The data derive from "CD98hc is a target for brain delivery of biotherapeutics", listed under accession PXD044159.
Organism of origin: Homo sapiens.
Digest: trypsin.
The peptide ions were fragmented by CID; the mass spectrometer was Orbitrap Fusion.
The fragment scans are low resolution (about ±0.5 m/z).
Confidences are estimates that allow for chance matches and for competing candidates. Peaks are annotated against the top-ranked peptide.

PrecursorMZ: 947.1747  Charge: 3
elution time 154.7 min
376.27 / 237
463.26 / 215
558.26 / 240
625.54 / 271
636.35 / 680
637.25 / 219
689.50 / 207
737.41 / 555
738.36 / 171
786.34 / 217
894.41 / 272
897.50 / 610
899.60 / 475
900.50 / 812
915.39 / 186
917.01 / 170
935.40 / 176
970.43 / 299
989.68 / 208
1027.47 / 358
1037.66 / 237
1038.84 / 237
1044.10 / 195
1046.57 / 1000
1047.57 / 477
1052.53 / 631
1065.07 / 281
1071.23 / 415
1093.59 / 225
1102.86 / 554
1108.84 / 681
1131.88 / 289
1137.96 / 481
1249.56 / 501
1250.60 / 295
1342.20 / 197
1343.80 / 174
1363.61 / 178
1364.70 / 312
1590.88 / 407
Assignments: 376.27: y1 +K(tmt); 636.35: y3 +PY; 737.41: y4 +T; 900.50: y5 +Y; 1037.66: y6 +H; 1249.56: y8 +PD; 625.54: y8^2; 1363.61: y9 +N; 897.50: y13^2; 1027.47: y15^2 +LF; 558.26: b4; 786.34: b6 +VE; 899.60: b7 +L; 1046.57: b8 +F; 689.50: b11^2 +PYA; 1590.88: b13 +VN; 970.43: b16^2 +PDH; 1052.53: b17^2 +Y; 1102.86: b18^2 +T; 1093.59: b18-H2O^2; 637.25: y3 isotope; 738.36: y4 isotope; 1047.57: b8 isotope; 1250.60: y8 isotope
Assignment: (tmt)-GATVVELFPYAVNPDHYTPYK(tmt)
Est. probability: 99%
Chemical formula: C129[13C]8H201N27[15N]2O36
Calculated mass: 2838.4998 Da
Share of listed intensity explained: 69%
Backbone bonds with an ion: 12 of 20
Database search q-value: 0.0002
Species: Homo sapiens
Observed mass: 2838.502 Da
Order not fixed by the main ion series: G1-V4, V5-E6, P9-A11, P14-D15, P19-Y20